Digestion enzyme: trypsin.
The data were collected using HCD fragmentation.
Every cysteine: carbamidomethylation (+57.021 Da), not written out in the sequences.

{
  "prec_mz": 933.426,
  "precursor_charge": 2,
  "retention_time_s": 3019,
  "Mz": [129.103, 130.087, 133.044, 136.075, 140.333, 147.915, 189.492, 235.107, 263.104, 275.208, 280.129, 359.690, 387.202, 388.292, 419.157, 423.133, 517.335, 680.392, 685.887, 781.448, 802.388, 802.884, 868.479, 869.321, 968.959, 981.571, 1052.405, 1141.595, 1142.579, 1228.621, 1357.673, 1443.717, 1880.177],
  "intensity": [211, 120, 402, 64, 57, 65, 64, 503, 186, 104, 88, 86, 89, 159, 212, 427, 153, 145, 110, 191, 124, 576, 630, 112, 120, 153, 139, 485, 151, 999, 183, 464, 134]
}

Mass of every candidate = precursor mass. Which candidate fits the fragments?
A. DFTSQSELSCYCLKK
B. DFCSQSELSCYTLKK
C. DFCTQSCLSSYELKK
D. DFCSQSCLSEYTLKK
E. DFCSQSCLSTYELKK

Option E. Compare the matched b and y ions: 4 for A, 8 for B, 8 for C, 11 for D and 13 for E.

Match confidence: secure
Matched peaks: 275.208 y2, 388.292 y3, 517.335 y4, 680.392 y5, 781.448 y6, 868.479 y7, 981.571 y8, 1141.595 y9, 1228.621 y10, 1443.717 y12, 802.388 y13²⁺, 263.104 b2, 423.133 b3, 129.103 y1-H2O, 130.087 y1-NH3, 235.107 a2, 133.044 imm. C(cam), 136.075 imm. Y